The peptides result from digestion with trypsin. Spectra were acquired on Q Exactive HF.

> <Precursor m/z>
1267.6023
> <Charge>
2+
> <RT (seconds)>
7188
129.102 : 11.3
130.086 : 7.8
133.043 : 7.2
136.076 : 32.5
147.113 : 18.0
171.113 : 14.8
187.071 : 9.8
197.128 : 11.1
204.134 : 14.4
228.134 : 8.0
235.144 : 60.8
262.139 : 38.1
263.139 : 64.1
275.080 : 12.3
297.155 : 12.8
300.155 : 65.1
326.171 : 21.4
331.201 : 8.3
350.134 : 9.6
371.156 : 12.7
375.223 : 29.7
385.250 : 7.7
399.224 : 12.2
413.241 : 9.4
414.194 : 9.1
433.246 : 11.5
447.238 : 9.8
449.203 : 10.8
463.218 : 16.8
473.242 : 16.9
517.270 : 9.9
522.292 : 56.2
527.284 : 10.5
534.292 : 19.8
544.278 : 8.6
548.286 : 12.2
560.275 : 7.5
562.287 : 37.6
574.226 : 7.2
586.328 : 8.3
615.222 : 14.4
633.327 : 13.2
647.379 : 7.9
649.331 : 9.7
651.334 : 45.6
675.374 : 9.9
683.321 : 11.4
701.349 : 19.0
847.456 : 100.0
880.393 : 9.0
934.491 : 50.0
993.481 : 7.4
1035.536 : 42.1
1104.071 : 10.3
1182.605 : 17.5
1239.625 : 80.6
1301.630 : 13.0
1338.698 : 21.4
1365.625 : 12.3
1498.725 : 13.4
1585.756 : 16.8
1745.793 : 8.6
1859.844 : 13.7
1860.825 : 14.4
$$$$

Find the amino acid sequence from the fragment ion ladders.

For the precursor at m/z 1267.6023 in charge state 2+, the neutral mass is 2533.190 Da.

Start at 19.018 (water plus a proton) and follow the y series from the C-terminus:
y1 147.113: +128.095 = K
y2 262.139: +115.026 = D
y3 375.223: +113.084 = L/I
y4 522.292: +147.069 = F
y5 651.334: +129.042 = E
y7 847.456: +196.122 = a gap that fits P + V (order open)
y8 934.491: +87.035 = S
y9 1035.536: +101.045 = T
y10 1182.605: +147.069 = F
y11 1239.625: +57.020 = G
y12 1338.698: +99.073 = V
y13 1498.725: +160.027 = C(+57.02)
y14 1585.756: +87.031 = S
y15 1745.793: +160.037 = C(+57.02)
y16 1859.844: +114.051 = N
Interval from the last y ion to the full peptide (MH+): 674.35 = an unresolved gap

b ladder as read from the N-terminus, with a proton (1.007) as the base:
b2 263.139: +262.132 = a gap that fits V + Y (order open)
b4 433.246: +170.107 = a gap that fits A + V, or G + L/I (order open)
b5 562.287: +129.041 = E
b6 675.374: +113.087 = L/I

Putting the steps together: <gap 262.132><gap 170.107>ELNC[Carbamidomethyl]SC[Carbamidomethyl]VGFTS<gap 196.122>EFLDK. This is not a full sequence. L stands for leucine or isoleucine, which have the same mass.

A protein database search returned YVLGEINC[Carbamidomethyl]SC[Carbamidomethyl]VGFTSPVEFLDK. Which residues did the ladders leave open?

YV weighs 262.132, for the gap of 262.132.
LG weighs 170.106, for the gap of 170.107.
PV weighs 196.121, for the gap of 196.122.
Whole peptide: calculated 2533.187 Da, measured 2533.190.

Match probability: 0.99
What each peak is: 147.113 = y1, 262.139 = y2, 375.223 = y3, 522.292 = y4, 651.334 = y5, 847.456 = y7, 934.491 = y8, 1035.536 = y9, 1182.605 = y10, 1239.625 = y11, 1338.698 = y12, 1498.725 = y13, 1585.756 = y14, 1745.793 = y15, 1859.844 = y16, 263.139 = b2, 433.246 = b4, 562.287 = b5, 675.374 = b6, 129.102 = y1-H2O, 130.086 = y1-NH3, 633.327 = y5-H2O, 544.278 = b5-H2O, 235.144 = a2, 534.292 = a5, 647.379 = a6, 171.113 = internal LG, 187.071 = internal GE, 197.128 = internal PV, 228.134 = internal IN, 275.080 = internal NC[Carbamidomethyl], 300.155 = internal LGE, 326.171 = internal PVE, 399.224 = internal VLGE, 413.241 = internal LGEI, 473.242 = internal PVEF, 586.328 = internal PVEFL, 701.349 = internal PVEFLD, 133.043 = Imm-C(cam), 136.076 = Imm-Y